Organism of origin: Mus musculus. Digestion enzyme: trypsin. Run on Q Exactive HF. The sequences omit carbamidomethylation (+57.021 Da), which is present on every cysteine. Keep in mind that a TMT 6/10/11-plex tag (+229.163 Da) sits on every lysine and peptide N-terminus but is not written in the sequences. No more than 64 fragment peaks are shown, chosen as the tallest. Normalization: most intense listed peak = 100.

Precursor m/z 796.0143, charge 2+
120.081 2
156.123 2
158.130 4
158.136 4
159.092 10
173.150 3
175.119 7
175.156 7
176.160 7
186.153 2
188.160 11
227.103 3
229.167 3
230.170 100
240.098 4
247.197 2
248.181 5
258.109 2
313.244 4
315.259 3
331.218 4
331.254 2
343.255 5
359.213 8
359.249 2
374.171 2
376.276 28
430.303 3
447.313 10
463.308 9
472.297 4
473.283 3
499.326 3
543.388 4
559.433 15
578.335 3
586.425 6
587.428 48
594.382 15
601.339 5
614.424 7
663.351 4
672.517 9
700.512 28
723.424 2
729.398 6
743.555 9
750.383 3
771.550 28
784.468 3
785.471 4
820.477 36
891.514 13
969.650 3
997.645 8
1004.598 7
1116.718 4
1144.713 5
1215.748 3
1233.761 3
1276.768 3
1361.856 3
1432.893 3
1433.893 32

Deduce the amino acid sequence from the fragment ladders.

From precursor m/z 796.0143 and charge 2+, the neutral mass comes to 1590.014 Da.

y series, reading in from the C-terminus, initial value water plus a proton (19.018):
y1 376.276: +357.258 = K(+229.16)
y2 447.313: +71.037 = A
y3 594.382: +147.069 = F
y4 723.424: +129.042 = E
y5 820.477: +97.053 = P
y6 891.514: +71.037 = A
y7 1004.598: +113.084 = L/I
Between the last y ion and the whole peptide (MH+): 586.42 = K(+229.16) with the terminal +229.16

From the N-terminus, the b series, with one proton (1.007) as its origin:
b1 587.428: +586.421 = K(+229.16) with the terminal +229.16
b2 700.512: +113.084 = L/I
b3 771.550: +71.038 = A
b5 997.645: +226.095 = a gap that fits E + P (order open)
b6 1144.713: +147.068 = F
b7 1215.748: +71.035 = A
From the final b ion to the whole peptide (MH+ minus water): 357.26 = K(+229.16)

KLAPEFAK, calculated mass 1590.011 Da, is the peptide that was matched. Caveat: nothing in these steps tells L from I.

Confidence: confident, 99%
Peak assignments: 376.276 y1 | 447.313 y2 | 594.382 y3 | 723.424 y4 | 820.477 y5 | 891.514 y6 | 1004.598 y7 | 587.428 b1 | 700.512 b2 | 771.550 b3 | 997.645 b5 | 499.326 b5(2+) | 1144.713 b6 | 1215.748 b7 | 359.249 y1-NH3 | 559.433 a1 | 672.517 a2 | 743.555 a3 | 969.650 a5 | 1116.718 a6 | 227.103 internal PE | 374.171 internal PEF | 120.081 immonium F | 230.170 tag ion